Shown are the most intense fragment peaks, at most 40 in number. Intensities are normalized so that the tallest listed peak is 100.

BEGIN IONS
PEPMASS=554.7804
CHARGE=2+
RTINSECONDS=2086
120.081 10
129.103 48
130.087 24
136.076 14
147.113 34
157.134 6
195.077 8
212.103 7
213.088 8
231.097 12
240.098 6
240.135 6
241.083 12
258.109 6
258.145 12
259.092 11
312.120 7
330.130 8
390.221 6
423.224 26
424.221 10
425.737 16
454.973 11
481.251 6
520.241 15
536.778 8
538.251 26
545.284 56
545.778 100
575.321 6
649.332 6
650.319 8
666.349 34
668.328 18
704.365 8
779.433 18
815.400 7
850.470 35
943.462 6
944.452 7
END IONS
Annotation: Imm-F at 120.081; y1-H2O at 129.103; y1-NH3 at 130.087; y1 at 147.113; a2 at 231.097; b2-H2O at 241.083; y2-H2O at 258.145; b2 at 259.092; b3-H2O at 312.120; b3 at 330.130; y6++ at 390.221; y3 at 423.224; y7++ at 425.737; y8-H2O++ at 481.251; y4-H2O at 520.241; y4 at 538.251; prec-H2O++ at 545.778; y5 at 666.349; b6-H2O at 668.328; y6 at 779.433; b7-H2O at 815.400; y7 at 850.470; b8-H2O at 944.452
Proposed sequence: Q[Deamidated]EALKDFEK
Probability: 0.98
Mods: deamidation on Q1
Monoisotopic mass: 1107.5448 Da
Precursor error: +1.3 ppm
Intensity explained: 73%
Cleavages seen: 6 of 8
Measured neutral mass: 1107.546 Da

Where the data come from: Biological source: Homo sapiens. MS/MS fragmentation: HCD.